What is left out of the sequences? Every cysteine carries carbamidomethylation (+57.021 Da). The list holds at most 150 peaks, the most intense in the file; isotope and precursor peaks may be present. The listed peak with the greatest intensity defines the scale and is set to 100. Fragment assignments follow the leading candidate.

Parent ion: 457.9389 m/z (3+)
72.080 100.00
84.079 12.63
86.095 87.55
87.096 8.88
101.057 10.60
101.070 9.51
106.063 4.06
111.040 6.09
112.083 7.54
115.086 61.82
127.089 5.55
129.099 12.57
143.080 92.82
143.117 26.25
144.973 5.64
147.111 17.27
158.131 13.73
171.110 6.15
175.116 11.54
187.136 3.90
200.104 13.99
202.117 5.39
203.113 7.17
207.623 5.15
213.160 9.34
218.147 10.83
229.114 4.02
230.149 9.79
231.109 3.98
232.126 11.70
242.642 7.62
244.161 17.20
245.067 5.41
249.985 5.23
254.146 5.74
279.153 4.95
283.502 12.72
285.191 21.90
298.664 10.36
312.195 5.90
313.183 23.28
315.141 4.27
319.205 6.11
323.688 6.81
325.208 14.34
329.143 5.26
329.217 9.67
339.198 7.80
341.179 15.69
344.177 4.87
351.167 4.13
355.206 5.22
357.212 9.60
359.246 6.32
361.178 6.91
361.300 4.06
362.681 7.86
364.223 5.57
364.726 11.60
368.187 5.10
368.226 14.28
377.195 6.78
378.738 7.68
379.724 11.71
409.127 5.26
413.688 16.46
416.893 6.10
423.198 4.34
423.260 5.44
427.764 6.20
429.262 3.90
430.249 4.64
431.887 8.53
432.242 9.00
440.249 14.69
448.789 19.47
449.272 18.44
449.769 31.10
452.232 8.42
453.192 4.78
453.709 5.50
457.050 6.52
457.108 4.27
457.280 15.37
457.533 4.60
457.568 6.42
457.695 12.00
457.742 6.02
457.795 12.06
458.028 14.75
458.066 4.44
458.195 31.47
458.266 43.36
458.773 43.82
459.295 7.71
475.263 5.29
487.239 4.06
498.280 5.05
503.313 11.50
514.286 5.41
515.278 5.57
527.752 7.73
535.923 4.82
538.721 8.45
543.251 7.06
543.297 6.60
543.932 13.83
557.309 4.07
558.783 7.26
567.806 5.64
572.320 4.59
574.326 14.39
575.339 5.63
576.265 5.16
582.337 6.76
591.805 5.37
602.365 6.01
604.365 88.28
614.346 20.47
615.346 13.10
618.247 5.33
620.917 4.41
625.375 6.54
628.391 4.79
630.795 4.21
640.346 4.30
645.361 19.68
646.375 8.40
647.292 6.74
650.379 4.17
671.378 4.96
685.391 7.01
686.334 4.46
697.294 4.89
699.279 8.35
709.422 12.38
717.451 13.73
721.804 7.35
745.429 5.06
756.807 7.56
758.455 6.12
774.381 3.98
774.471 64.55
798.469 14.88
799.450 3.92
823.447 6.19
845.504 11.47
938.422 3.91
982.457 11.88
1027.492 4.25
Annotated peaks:
imm(V): 72.08
imm(K-NH3): 84.08
imm(L/I): 86.10
y1: 175.12
b2: 230.15
y4-NH3++: 279.15
b3-H2O: 341.18
b7-H2O++: 355.21
b7++: 364.22
y6++: 379.72
y7++: 429.26
b9++: 449.27
y3: 475.26
b5: 515.28
y4-NH3: 557.31
y4: 574.33
b6: 614.35
b6 13C: 615.35
y5: 645.36
b7-H2O: 709.42
y6: 758.46
b8: 798.47
Match: TKEGVVLAVEK(carb)R
Match probability: 65%
Lower-ranked matches: none in contention

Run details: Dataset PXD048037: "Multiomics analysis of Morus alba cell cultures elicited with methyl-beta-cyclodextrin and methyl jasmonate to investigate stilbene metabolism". Biological source: Morus alba. The sample: material: suspension culture cells; extract: total protein, phenol extraction, tryptic digest. Digest: trypsin. Spectra from 6550 iFunnel Q-TOF LC/MS, fragmentation method CID.